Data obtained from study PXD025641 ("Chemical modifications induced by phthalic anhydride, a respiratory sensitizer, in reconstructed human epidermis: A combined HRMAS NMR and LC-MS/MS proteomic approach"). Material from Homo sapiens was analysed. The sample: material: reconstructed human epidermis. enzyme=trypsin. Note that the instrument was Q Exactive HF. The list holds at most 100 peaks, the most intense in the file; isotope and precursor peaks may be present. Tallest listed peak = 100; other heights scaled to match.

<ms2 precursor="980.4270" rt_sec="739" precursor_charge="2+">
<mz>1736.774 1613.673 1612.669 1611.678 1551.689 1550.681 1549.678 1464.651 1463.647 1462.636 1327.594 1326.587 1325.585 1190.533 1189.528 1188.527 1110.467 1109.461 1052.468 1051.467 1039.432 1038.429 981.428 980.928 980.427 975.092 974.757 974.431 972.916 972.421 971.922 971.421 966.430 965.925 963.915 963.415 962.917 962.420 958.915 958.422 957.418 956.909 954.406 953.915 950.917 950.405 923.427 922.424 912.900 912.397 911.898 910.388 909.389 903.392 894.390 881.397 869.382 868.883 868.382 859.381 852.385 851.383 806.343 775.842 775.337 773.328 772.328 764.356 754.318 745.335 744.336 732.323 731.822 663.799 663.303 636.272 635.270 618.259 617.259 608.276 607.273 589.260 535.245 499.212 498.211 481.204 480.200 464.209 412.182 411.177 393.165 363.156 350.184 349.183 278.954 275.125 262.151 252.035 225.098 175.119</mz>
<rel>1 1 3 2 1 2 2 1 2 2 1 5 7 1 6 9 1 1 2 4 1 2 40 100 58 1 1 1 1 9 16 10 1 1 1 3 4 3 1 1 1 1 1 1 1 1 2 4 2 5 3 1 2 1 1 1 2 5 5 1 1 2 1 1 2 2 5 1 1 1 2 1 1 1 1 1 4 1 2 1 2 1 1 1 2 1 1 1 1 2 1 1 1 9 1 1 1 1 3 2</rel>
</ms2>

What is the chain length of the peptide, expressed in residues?
The peptide has 17 residues.

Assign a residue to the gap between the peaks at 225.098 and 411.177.
It works out to 186.079, which fits tryptophan (W) (residue mass 186.079).

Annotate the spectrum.
175.119 [y1 +R], 262.151 [y2 +S], 349.183 [y3 +S], 464.209 [y4 +D], 535.245 [y5 +A], 663.303 [y6 +Q], 764.356 [y7 +T], 851.383 [y8 +S], 922.424 [y9 +A], 1051.467 [y10 +E], 1188.527 [y11 +H], 1325.585 [y12 +H], 1462.636 [y13 +H], 731.822 [y13^2+], 1549.678 [y14 +S], 775.337 [y14^2+], 868.382 [y15^2+ +W], 911.898 [y16^2+ +S], 225.098 [b2 +HS], 411.177 [b3 +W], 498.211 [b4 +S], 635.270 [b5 +H], 772.328 [b6 +H], 909.389 [b7 +H], 1038.429 [b8 +E], 1109.461 [b9 +A], 1611.678 [b14], 806.343 [b14^2+], 859.381 [y15-18^2+], 903.392 [y16-17^2+], 393.165 [b3-18], 480.200 [b4-18], 617.259 [b5-18], 754.318 [b6-18], 607.273 [a5], 744.336 [a6], 881.397 [a7], 971.421 [precursor-18^2+], 971.922 [precursor-17^2+], 980.427 [precursor^2+], 275.125 [HH internal], 412.182 [HHH internal], 350.184 [y3 isotope], 481.204 [b4-18 isotope], 499.212 [b4 isotope], 608.276 [a5 isotope], 618.259 [b5-18 isotope], 636.272 [b5 isotope], 732.323 [y13^2+ isotope], 745.335 [a6 isotope], 773.328 [b6 isotope], 775.842 [y14^2+ isotope], 852.385 [y8 isotope], 868.883 [y15^2+ isotope], 869.382 [y15^2+ 2nd isotope], 910.388 [b7 isotope], 912.397 [y16^2+ isotope], 912.900 [y16^2+ 2nd isotope], 923.427 [y9 isotope], 972.421 [precursor-17^2+ isotope], 972.916 [precursor-17^2+ 2nd isotope], 980.928 [precursor^2+ isotope], 981.428 [precursor^2+ 2nd isotope], 1039.432 [b8 isotope], 1052.468 [y10 isotope], 1110.467 [b9 isotope], 1189.528 [y11 isotope], 1190.533 [y11 2nd isotope], 1326.587 [y12 isotope], 1327.594 [y12 2nd isotope], 1463.647 [y13 isotope], 1464.651 [y13 2nd isotope], 1550.681 [y14 isotope], 1551.689 [y14 2nd isotope], 1612.669 [b14 isotope], 1613.673 [b14 2nd isotope]

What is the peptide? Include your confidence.
HSWSHHHEASTQADSSR
Reliability: confident